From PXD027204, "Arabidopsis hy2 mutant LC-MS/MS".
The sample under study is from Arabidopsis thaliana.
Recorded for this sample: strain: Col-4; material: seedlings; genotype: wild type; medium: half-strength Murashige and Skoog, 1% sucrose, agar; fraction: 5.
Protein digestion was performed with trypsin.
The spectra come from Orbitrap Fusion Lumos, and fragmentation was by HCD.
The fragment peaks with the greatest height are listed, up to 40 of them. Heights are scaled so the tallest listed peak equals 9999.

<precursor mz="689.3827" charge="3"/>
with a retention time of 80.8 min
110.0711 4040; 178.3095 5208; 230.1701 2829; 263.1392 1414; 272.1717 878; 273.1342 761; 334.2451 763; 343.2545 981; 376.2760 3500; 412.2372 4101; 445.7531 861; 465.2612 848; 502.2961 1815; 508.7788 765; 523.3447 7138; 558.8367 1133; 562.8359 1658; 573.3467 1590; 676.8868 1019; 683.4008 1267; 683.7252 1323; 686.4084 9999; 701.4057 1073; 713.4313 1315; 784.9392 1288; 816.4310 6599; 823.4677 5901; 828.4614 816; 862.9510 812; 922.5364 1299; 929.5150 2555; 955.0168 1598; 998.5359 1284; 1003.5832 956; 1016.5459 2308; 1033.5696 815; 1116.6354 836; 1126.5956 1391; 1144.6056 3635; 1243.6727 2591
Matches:
- [TMT6plex]-ITEQDLSQVHYFK[TMT6plex], very strong
Mods: a TMT 6/10/11-plex tag on the N-terminus and a TMT 6/10/11-plex tag on K13; Calculated mass: 2065.1250 Da; Bond coverage: 11 of 12
What each peak is: Imm-H (110.0711); tag ion (230.1701); b1 (343.2545); y1 (376.2760); y4^2 (412.2372); y2 (523.3447); b3 (573.3467); y3 (686.4084); b4 (701.4057); b5 (816.4310); y4 (823.4677); y5 (922.5364); b6 (929.5150); b7-H2O (998.5359); b7 (1016.5459); y6-NH3 (1033.5696); b8-H2O (1126.5956); b8 (1144.6056); b9 (1243.6727)